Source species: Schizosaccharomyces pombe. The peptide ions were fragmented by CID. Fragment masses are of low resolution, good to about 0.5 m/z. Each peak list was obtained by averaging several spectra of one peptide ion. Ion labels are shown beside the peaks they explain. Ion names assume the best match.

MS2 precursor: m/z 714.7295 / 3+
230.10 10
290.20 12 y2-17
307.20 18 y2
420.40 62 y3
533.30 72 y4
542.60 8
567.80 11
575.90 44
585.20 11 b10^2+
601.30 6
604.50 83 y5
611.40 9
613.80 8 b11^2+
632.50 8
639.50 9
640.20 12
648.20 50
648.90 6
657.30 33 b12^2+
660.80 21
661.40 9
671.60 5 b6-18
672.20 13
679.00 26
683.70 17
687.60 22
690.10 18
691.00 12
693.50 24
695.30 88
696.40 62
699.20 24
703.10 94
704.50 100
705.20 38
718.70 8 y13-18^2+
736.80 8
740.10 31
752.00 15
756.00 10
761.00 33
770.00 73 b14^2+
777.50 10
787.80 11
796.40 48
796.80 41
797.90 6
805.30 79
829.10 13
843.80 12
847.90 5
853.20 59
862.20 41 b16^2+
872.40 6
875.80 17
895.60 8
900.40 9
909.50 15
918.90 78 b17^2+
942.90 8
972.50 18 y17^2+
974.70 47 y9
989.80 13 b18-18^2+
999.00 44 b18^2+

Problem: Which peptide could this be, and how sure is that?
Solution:
1. AQTQFLHQTLGSILALLC(+57.02)K 0.99

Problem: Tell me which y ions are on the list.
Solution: y2, y3, y4, y5, y9 and y17.